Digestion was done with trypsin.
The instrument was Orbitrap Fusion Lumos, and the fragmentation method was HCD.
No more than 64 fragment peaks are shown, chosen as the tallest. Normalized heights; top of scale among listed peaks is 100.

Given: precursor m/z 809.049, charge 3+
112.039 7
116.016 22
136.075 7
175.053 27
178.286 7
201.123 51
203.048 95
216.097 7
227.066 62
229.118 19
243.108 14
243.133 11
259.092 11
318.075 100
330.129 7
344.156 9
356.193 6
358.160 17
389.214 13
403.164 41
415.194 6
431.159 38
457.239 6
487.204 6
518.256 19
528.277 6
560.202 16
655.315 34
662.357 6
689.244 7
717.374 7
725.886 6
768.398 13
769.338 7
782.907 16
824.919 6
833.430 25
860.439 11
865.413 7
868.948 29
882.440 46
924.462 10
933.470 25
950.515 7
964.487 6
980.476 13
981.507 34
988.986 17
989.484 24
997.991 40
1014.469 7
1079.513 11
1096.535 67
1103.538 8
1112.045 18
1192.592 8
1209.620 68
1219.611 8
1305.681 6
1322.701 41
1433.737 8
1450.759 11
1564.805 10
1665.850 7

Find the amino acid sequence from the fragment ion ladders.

Precursor: m/z 809.049; charge: 3+; neutral mass: 2424.125 Da.

The y ions, taken from the C-terminus, build up from water plus a proton (19.018):
y? 389.214: +370.196 = a stretch that the mass alone does not identify
y? 518.256: +129.042 = E
y? 655.315: +137.059 = H
y? 768.398: +113.083 = L/I
y? 882.440: +114.042 = N
y? 981.507: +99.067 = V
y? 1096.535: +115.028 = D
y? 1209.620: +113.085 = L/I
y? 1322.701: +113.081 = L/I
y? 1450.759: +128.058 = Q
y? 1564.805: +114.046 = N
y? 1665.850: +101.045 = T
Difference between MH+ and the last y ion: 759.28 = a stretch that the mass alone does not identify

b fragments, read from the N-terminus, starting with one proton (1.007):
b? 203.048: +202.041 = a gap that may be D + S (this step gives no order)
b? 318.075: +115.027 = D
b? 431.159: +113.084 = L/I
b? 560.202: +129.043 = E
b? 689.244: +129.042 = E

b 689.244 plus y 1665.850 differs from the neutral mass plus two protons by 71.05 = A

Sequence with mass gaps: <gap 202.041>DLEEATNQLLDVNLHE<gap 370.196>. Mass does not tell L from I, so L stands for either.

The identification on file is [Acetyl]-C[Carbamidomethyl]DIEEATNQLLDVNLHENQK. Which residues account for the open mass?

[Acetyl]-C[Carbamidomethyl] weighs 202.041, for the gap of 202.041.
NQK weighs 370.196, for the gap of 370.196.
Calculated mass 2424.123 Da; observed 2424.125 Da.

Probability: 99%
Annotated peaks: b2 at 318.075, b1 at 203.048, y10 at 1209.620, y9 at 1096.535, int(DI-CO) at 201.123, y7 at 882.440, y11 at 1322.701, a3 at 403.164, y17++ at 997.991, b3 at 431.159, y5 at 655.315, y8 at 981.507, y15++ at 868.948, a1 at 175.053, y14++ at 833.430, y16++ at 933.470, y17-NH3++ at 989.484, int(DI) at 229.118, y4 at 518.256, y19++ at 1112.045, y17-H2O++ at 988.986, int(DIE) at 358.160, b4 at 560.202, y13++ at 782.907, int(NQ) at 243.108, y3 at 389.214, y6 at 768.398, y9-NH3 at 1079.513, int(IE) at 243.133, y12 at 1450.759, int(EE) at 259.092, y15-NH3++ at 860.439, y13 at 1564.805, y16-H2O++ at 924.462, int(TNQ) at 344.156, y19-NH3++ at 1103.538, y10-NH3 at 1192.592, y12-NH3 at 1433.737, b5 at 689.244, int(EEA) at 330.129, int(TN) at 216.097, y14 at 1665.850, y7-NH3 at 865.413, y12-NH3++ at 717.374, y14-NH3++ at 824.919, int(NQL) at 356.193, y12++ at 725.886, int(ATNQ) at 415.194, int(DIEE) at 487.204, y8-NH3 at 964.487, int(TNQL) at 457.239, y11-NH3 at 1305.681